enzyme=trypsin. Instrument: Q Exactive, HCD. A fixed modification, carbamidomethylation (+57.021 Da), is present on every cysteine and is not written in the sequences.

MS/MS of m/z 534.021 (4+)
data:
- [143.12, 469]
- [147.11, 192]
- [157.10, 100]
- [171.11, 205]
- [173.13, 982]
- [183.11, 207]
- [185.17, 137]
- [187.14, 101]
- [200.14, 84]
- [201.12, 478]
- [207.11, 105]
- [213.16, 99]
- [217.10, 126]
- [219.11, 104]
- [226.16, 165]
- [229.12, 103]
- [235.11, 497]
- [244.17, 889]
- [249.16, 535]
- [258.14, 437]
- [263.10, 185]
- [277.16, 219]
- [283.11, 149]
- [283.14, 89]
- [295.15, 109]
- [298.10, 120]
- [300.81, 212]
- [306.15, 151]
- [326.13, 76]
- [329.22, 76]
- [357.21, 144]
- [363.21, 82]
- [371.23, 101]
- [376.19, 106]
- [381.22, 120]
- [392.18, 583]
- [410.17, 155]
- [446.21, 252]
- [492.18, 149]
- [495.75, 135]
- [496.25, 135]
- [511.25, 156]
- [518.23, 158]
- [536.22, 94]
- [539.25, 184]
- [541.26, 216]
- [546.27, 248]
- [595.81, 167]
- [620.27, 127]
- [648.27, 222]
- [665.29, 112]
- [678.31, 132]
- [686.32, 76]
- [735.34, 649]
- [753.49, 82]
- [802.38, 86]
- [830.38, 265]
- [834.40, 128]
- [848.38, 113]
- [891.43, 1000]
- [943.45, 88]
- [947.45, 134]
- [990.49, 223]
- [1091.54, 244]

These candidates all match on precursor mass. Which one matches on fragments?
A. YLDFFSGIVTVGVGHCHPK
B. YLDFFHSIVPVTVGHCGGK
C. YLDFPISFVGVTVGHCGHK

The answer is A. Matched ions (b and y): 20 for A, 5 for B and 4 for C.

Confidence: confident
What each peak is:
891.43: y8
173.13: int VT-CO
244.17: y2
735.34: y6
392.18: b3
249.16: a2
235.11: int FS
201.12: int VT
143.12: int GI-CO
258.14: int SGI
830.38: b7
446.21: y8++
546.27: y10++
1091.54: y10
990.49: y9
277.16: b2
541.26: y4
183.11: int VT-H2O
171.11: int GI
147.11: y1
263.10: int DF
539.25: b4
595.81: y11++
226.16: y2-H2O
511.25: a4
410.17: int DFF
492.18: int GHCH
357.21: int SGIV
185.17: int IV-CO
496.25: y9++ 13C
495.75: y9++
678.31: y5
834.40: y7
217.10: int FS-H2O
381.22: y3
298.10: int HC
295.15: int FF
376.19: int LDF
207.11: int FS-CO
229.12: int LD
371.23: int GIVT
157.10: int VG
213.16: int IV
943.45: b8
802.38: a7
363.21: y3-H2O
686.32: b5